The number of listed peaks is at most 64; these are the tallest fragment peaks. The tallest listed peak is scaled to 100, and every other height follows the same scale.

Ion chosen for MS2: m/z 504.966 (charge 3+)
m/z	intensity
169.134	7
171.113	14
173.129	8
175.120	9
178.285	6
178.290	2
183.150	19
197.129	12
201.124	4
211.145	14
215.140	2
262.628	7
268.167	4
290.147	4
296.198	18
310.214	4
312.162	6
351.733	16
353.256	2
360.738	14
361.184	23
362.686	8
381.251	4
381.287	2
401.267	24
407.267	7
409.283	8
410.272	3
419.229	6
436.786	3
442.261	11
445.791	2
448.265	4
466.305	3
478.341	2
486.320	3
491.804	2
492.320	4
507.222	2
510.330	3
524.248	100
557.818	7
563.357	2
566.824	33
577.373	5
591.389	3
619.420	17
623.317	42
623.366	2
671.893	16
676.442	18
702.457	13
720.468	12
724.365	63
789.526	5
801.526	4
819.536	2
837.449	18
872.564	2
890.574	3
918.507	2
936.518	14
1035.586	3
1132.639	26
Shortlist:
1. GLPIPVVITVYADR	secure, 99%
Calculated mass: 1511.8712 Da
Cleavages seen: 12 of 13
Protein's organism: Escherichia coli
Observed mass: 1511.876 Da
Peak labels:
169.134	7	int PV-CO
171.113	14	b2
173.129	8	int TV-CO
175.120	9	y1
178.285	6	unknown
178.290	2	unknown
183.150	19	int LP-CO
197.129	12	int PV
201.124	4	int TV
211.145	14	int LP
215.140	2	int IT
262.628	7	y4++
268.167	4	b3
290.147	4	y2
296.198	18	int PVV
310.214	4	int IPV
312.162	6	y5++
351.733	16	unknown
353.256	2	a4
360.738	14	unknown
361.184	23	y3
362.686	8	y6++
381.251	4	b4
381.287	2	unknown
401.267	24	unknown
407.267	7	int PIPV
409.283	8	int IPVV
410.272	3	unknown
419.229	6	y7++
436.786	3	unknown
442.261	11	unknown
445.791	2	unknown
448.265	4	y12+++
466.305	3	unknown
478.341	2	unknown
486.320	3	unknown
491.804	2	unknown
492.320	4	unknown
507.222	2	y4-NH3
510.330	3	int PVVIT
524.248	100	y4
557.818	7	y10-H2O++
563.357	2	unknown
566.824	33	y10++
577.373	5	b6
591.389	3	unknown
619.420	17	int PIPVVI
623.317	42	y5
623.366	2	y11++
671.893	16	y12++
676.442	18	b7
702.457	13	unknown
720.468	12	unknown
724.365	63	y6
789.526	5	b8
801.526	4	unknown
819.536	2	unknown
837.449	18	y7
872.564	2	b9-H2O
890.574	3	b9
918.507	2	y8-H2O
936.518	14	y8
1035.586	3	y9
1132.639	26	y10

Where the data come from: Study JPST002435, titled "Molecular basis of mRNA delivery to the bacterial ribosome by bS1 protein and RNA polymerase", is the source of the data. The sample is from Escherichia coli. Whole-cell cross-linking of E. coli, RpoB pull-down, digestion, peptide size-exclusion chromatography fractionation; LC-MS/MS on Orbitrap Fusion Lumos. enzyme=trypsin. For these measurements the instrument was Orbitrap Fusion Lumos and fragmentation was done by HCD.